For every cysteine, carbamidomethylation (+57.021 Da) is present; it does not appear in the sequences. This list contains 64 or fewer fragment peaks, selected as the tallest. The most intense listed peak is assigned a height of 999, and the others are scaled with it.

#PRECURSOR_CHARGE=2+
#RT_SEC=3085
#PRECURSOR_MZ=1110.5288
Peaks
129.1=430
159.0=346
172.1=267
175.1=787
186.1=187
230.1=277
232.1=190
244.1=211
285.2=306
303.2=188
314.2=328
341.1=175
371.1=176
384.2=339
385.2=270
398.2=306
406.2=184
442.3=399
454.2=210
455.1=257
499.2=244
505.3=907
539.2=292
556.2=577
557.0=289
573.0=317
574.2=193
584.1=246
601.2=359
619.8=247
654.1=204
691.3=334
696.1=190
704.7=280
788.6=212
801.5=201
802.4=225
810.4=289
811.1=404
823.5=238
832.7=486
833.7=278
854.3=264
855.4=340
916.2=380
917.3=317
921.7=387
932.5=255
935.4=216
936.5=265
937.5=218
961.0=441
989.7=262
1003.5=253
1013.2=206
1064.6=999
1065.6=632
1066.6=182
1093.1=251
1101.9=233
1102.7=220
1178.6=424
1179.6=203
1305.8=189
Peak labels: y1 +R at 175.1; y2 +K at 303.2; y4 +AM at 505.3; y6 +AD at 691.3; y7 +Y at 854.3; y9 +PL at 1064.6; y10 +N at 1178.6; y11 2+ +K at 654.1; y14 2+ +PDT at 810.4; y17 2+ +DGW at 989.7; b2 +GN at 172.1; b6 at 601.2; y2-H2O at 285.2; b4-NH3 at 341.1; b5-NH3 at 398.2; b6-NH3 at 584.1; immonium W at 159.0; y9 M+1 at 1065.6; y10 M+1 at 1179.6
Possible identities:
1. GNADGWPDTKNPLYADAMKR - very strong, 99%
Modified residues: none
Theoretical neutral mass: 2219.0430 Da
Explained intensity: 38%
Bond coverage: 11 of 19
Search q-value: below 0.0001
Precursor neutral mass: 2219.043 Da
Residues whose order the peaks leave open: G1-N2, D4-W6, P7-T9, P12-L13, A15-D16, A17-M18

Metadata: The biological material was derived from Mycolicibacterium smegmatis. Experimental condition: material: whole cells; medium: Middlebrook 7H9; time: mid-exponential phase (OD600 0.8); genotype: nagA deletion mutant. Peptides were generated by digestion with trypsin. Data were collected on Orbitrap Fusion. Low-resolution MS/MS; allow 0.5 m/z on fragment masses.